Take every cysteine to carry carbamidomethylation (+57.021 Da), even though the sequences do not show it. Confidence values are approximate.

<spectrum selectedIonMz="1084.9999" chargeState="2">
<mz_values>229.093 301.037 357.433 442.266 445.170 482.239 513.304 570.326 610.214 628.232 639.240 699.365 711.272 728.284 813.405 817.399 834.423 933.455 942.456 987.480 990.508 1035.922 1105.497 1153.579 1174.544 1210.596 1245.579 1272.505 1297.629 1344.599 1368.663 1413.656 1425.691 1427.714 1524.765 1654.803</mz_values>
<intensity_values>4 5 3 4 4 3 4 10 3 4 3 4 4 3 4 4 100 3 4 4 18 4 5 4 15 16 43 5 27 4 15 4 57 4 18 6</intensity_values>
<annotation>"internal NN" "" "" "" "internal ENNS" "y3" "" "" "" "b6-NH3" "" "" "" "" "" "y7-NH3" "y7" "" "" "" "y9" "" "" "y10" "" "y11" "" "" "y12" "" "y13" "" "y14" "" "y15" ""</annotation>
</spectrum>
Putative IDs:
* AENNSEVGASGYGVPGPTWDR(+6) (0.90)
Modified residues: a heavy SILAC label on R21
Chemical formula: C86[13C]6H135N27O34
Precursor mass error: -0.6 ppm
Share of listed intensity explained: 65%
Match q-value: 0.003
From protein: ATP-dependent RNA helicase A (DHX9, Q08211)
Position in protein: 121-141
Measured neutral mass: 2167.985 Da
Residues whose order the peaks leave open: A1-E6, G13-V14, P15-T18, W19-R21

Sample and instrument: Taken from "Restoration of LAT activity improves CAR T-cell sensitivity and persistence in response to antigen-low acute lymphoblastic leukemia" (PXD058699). Species of origin: Homo sapiens. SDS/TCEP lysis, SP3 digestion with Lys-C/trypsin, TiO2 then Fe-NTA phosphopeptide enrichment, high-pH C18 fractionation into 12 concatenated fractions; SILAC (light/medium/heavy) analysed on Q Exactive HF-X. Proteins were cut into peptides with trypsin. What were the spectra measured on? Q Exactive HF-X. These are deconvoluted peaks, so an ion of higher charge, the precursor included, can appear at its 1+ m/z.